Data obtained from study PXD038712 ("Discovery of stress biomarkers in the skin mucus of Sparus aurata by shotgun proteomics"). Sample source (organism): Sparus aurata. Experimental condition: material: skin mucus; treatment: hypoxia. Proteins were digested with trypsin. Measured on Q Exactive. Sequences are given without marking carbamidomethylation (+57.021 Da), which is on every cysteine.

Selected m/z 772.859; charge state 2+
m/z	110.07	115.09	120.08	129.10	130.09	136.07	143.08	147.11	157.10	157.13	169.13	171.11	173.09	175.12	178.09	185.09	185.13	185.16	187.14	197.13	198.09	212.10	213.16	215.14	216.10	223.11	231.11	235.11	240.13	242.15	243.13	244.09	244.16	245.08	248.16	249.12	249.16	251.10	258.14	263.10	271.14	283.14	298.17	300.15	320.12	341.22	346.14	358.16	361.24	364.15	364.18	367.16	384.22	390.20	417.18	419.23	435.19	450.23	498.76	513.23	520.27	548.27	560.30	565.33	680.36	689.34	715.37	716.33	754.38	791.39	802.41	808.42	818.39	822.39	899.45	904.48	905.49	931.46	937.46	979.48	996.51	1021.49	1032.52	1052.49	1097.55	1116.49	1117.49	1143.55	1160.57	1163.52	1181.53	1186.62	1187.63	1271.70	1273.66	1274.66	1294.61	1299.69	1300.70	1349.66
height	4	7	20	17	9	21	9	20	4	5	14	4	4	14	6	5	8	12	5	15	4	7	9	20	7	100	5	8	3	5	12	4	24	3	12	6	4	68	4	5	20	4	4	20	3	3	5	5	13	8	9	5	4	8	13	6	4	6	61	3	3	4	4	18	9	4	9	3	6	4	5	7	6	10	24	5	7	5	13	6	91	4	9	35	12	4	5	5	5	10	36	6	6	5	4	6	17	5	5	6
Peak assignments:
m/z 120.08: immonium F
m/z 129.10: y1-H2O
m/z 130.09: y1-NH3
m/z 136.07: immonium Y
m/z 147.11: y1
m/z 223.11: a2
m/z 248.16: y2
m/z 251.10: b2
m/z 320.12: int(DGF)
m/z 358.16: int(IED)
m/z 361.24: y3
m/z 364.18: b3
m/z 419.23: int(GFLT)
m/z 565.33: y5
m/z 680.36: y6
m/z 791.39: y7-NH3
m/z 808.42: y7
m/z 937.46: y8
m/z 1052.49: y9
m/z 1163.52: y10-H2O
m/z 1181.53: y10
m/z 1294.61: y11
Match: SYIEDEQDGFLTK
Reliability: 99%
Modified residues: none | Calculated mass: 1543.7042 Da | Matched intensity: 40% | Bond coverage: 10 of 12 | Source protein: AIG1-type G domain-containing protein (A0A671UBE0) | Residues: 627-639 | Taxon: Sparus aurata | Stretches of unproven order: S1-Y2, G9-F10